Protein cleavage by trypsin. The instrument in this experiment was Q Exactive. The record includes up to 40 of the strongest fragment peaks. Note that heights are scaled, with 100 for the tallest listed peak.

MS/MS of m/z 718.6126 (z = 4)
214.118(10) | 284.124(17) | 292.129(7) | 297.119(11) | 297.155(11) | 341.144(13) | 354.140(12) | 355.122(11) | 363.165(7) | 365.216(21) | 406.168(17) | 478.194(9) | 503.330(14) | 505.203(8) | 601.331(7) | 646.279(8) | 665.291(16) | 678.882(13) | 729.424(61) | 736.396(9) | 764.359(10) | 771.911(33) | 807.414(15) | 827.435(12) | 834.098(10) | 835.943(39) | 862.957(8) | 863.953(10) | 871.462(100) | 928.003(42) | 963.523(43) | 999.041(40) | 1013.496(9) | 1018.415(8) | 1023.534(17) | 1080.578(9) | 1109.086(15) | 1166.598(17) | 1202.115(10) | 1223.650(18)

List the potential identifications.
EANGPADGYAAIAQADRLTQEPESIRK
How sure: secure

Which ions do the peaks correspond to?
284.124 [internal PAD], 292.129 [internal GYA], 297.119 [b3-H2O], 341.144 [internal GPAD], 354.140 [b4-H2O], 355.122 [b4-NH3], 363.165 [internal GYAA], 365.216 [y6++], 503.330 [y4], 678.882 [y11++], 729.424 [y6], 736.396 [y12++], 771.911 [y13++], 827.435 [y14-NH3++], 834.098 [y23+++], 835.943 [y14++], 871.462 [y15++], 928.003 [y16++], 963.523 [y17++], 999.041 [y18++], 1080.578 [y19++], 1109.086 [y20++], 1166.598 [y21++], 1202.115 [y22++]